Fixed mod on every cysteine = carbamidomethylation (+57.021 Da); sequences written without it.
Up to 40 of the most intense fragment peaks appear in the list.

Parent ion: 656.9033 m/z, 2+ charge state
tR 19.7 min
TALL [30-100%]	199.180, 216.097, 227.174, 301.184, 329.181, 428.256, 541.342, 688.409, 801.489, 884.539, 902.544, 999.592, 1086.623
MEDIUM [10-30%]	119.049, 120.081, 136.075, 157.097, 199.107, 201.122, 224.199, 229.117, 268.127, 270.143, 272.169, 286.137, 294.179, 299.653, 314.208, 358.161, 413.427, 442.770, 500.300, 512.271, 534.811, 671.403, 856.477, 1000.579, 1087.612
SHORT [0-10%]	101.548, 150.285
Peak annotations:
120.081: immonium F
157.097: internal-GV
199.107: internal-PT
199.180: a2
201.122: internal-LS
227.174: b2
268.127: internal-SPT-H2O
272.169: y2
286.137: internal-SPT
314.208: b3
428.256: y4
442.770: y8-H2O++
500.300: y9++
534.811: y10-H2O++
541.342: y5
688.409: y6
801.489: y7
884.539: y8-H2O
902.544: y8
999.592: y9
1086.623: y10
Shortlist: {"LLSPTLFIGVPR": "99%"}
PTMs: none
Error: +0.4 ppm
Explained intensity: 68%
Backbone bonds with an ion: 8 of 11
From protein: Fatty acyl-CoA synthetase B (fcsB, Q1ZXQ4)
Residues: 328-339
Residues the ladder does not order: G9-V10, P11-R12

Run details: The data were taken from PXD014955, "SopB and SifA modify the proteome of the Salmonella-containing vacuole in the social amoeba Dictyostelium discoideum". Species in the dataset: Dictyostelium discoideum and Salmonella enterica subsp. enterica serovar Typhimurium str. 14028S. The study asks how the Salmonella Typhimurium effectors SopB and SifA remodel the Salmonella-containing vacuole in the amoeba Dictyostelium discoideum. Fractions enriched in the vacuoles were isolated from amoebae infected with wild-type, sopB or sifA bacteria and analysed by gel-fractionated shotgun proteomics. Digestion enzyme: trypsin. Instrument: Q Exactive, HCD.